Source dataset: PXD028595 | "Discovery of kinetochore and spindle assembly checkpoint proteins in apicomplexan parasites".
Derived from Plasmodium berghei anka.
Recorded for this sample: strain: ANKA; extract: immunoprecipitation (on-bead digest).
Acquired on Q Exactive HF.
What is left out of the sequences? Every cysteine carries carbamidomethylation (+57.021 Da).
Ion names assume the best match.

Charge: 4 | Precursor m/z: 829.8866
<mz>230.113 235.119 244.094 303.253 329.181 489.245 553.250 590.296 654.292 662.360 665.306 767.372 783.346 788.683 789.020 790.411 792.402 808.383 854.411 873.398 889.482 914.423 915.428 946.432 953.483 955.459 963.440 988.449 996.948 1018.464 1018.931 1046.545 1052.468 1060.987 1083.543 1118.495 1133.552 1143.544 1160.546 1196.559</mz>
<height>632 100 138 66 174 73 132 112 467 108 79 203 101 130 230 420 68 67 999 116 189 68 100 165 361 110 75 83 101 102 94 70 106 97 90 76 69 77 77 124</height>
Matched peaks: no assignments
Match: not identified
Measured neutral mass: 3315.517 Da